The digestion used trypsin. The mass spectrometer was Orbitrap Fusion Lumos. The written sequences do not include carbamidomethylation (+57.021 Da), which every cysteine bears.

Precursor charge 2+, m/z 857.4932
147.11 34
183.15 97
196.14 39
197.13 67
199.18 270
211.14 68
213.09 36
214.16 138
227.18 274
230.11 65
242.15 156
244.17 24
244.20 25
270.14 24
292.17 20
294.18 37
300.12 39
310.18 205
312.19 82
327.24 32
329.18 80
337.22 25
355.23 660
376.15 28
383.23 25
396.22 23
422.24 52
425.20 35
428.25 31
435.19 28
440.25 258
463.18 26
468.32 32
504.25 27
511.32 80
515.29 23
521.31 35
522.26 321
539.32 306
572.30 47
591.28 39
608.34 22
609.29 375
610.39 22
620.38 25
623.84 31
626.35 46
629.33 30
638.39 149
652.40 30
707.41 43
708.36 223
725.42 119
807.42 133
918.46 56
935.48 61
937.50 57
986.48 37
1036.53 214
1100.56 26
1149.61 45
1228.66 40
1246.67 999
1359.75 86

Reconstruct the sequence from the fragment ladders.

Precursor record: m/z 857.4932 | charge 2+ | neutral mass 1712.972 Da.

The y series goes from the C-terminus, and its starting value is water plus a proton (19.018):
y1 147.11: +128.09 = K
y2 310.18: +163.07 = Y
y3 425.20: +115.02 = D
y4 522.26: +97.06 = P
y5 609.29: +87.03 = S
y6 708.36: +99.07 = V
y7 807.42: +99.06 = V
y8 935.48: +128.06 = Q
y9 1036.53: +101.05 = T
y10 1149.61: +113.08 = L/I
y11 1246.67: +97.06 = P
y12 1359.75: +113.08 = L/I
From: last y ion; to: whole peptide (MH+); difference: 354.23 = an open gap

The b series is read from the N-terminus and starts from a proton (1.007):
b2 227.18: +226.17 = tentatively L/I + L/I
b3 355.23: +128.05 = Q
b4 468.32: +113.09 = L/I

That gives [226.17 Da]QLPLTQVVSPDYK; these steps do not settle the rest. Leu and Ile weigh the same, so both are written L.

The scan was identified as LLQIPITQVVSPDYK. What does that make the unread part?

Gap 226.17 -> LL (226.168)
Its calculated mass is 1712.971 Da, and the precursor gives 1712.972.

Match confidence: 0.99
Explained peaks: [(147.11, "y1"), (183.15, "internal IP-CO"), (199.18, "a2"), (211.14, "internal IP"), (213.09, "internal PD"), (214.16, "internal LQ-CO"), (227.18, "b2"), (230.11, "internal TQ"), (242.15, "internal LQ"), (292.17, "y2-H2O"), (294.18, "internal PIT-H2O"), (300.12, "internal SPD"), (310.18, "y2"), (312.19, "internal PIT"), (327.24, "a3"), (329.18, "internal TQV"), (337.22, "b3-H2O"), (355.23, "b3"), (376.15, "internal PDY"), (383.23, "internal VVSP"), (425.20, "y3"), (428.25, "internal TQVV"), (440.25, "internal PITQ"), (463.18, "internal SPDY"), (468.32, "b4"), (504.25, "y4-H2O"), (522.26, "y4"), (539.32, "internal PITQV"), (591.28, "y5-H2O"), (609.29, "y5"), (623.84, "y11++"), (638.39, "internal PITQVV"), (708.36, "y6"), (807.42, "y7"), (918.46, "y8-NH3"), (935.48, "y8"), (1036.53, "y9"), (1149.61, "y10"), (1228.66, "y11-H2O"), (1246.67, "y11"), (1359.75, "y12")]